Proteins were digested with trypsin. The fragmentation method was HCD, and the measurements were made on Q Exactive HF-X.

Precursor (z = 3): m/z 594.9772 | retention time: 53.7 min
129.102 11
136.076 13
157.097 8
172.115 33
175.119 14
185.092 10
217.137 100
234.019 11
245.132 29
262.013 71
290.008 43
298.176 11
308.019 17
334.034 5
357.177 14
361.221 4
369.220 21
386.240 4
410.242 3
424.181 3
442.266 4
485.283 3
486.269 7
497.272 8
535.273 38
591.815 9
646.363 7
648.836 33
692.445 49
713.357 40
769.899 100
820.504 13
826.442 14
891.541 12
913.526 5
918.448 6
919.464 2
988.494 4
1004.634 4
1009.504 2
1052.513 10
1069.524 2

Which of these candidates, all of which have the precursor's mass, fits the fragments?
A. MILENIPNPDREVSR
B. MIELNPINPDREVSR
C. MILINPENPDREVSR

Option A: MILENIPNPDREVSR.

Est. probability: 99%
Assigned peaks: y1 = 175.119; a2 = 217.137; b2 = 245.132; int(LEN) = 357.177; y3 = 361.221; int(PNPD) = 424.181; y9^2+ = 535.273; y10^2+ = 591.815; y5 = 646.363; y11^2+ = 648.836; y12^2+ = 713.357; y13^2+ = 769.899; y14^2+ = 826.442; y9-NH3 = 1052.513
Probable co-eluting peptide: SPLAQPILPPR [z=2] - b2 = 185.092; b3 = 298.176; b5 = 497.272; y6 = 692.445; y7 = 820.504; y8 = 891.541